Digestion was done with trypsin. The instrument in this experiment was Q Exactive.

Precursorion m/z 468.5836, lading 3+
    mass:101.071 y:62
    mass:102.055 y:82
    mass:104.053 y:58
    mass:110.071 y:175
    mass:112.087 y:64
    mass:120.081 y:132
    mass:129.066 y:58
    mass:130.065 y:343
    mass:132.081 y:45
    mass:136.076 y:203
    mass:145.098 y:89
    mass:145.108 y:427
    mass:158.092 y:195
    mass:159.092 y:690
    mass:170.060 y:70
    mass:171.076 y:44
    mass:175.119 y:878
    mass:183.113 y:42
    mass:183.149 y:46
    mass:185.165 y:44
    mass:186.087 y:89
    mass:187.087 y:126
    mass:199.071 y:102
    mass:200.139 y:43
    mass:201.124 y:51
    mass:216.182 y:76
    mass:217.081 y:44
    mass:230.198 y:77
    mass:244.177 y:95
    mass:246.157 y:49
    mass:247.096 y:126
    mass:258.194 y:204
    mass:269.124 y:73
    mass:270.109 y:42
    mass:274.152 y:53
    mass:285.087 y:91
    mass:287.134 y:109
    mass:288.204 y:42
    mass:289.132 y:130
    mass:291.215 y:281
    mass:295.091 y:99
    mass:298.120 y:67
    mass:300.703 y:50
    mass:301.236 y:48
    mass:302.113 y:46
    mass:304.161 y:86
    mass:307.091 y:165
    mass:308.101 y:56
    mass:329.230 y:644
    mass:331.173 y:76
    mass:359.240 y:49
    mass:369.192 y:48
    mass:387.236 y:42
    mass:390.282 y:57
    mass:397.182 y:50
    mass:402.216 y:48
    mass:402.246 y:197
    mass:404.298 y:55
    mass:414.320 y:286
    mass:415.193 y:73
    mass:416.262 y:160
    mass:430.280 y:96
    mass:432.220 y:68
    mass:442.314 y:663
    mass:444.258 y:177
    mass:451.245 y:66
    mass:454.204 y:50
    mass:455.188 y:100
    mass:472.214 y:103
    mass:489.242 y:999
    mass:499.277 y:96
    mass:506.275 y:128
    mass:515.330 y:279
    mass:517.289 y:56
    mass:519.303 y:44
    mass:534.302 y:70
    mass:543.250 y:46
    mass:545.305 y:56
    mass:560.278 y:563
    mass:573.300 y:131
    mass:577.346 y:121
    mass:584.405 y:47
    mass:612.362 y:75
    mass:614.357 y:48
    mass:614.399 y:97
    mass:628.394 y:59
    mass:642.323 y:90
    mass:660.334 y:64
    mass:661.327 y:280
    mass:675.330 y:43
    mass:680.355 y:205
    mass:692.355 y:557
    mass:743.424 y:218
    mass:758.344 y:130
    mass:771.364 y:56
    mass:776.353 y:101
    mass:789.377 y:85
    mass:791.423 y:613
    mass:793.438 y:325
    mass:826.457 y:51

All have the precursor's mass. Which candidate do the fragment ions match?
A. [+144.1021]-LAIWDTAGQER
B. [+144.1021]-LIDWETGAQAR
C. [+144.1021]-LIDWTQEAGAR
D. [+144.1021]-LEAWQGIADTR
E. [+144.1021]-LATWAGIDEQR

A: [+144.1021]-LAIWDTAGQER.

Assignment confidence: almost certain, 99%
Fragment matches:
imm Q 101.071
imm E 102.055
imm R-NH3 112.087
internal AG 129.066
intact tag 145.108
y(1)-NH3 158.092
imm W 159.092
y(1) 175.119
internal GQ 186.087
internal DT-H2O 199.071
internal DT 217.081
a(1) 230.198
b(1) 258.194
y(2)-NH3 287.134
a(2) 301.236
internal WD 302.113
y(2) 304.161
b(2) 329.230
a(3) 414.320
y(3)-NH3 415.193
y(3) 432.220
b(3) 442.314
y(4)-NH3 472.214
y(4) 489.242
y(5)-NH3 543.250
y(5) 560.278
b(4) 628.394
y(6) 661.327
b(5) 743.424
y(7)-H2O 758.344
y(7) 776.353
b(6)-H2O 826.457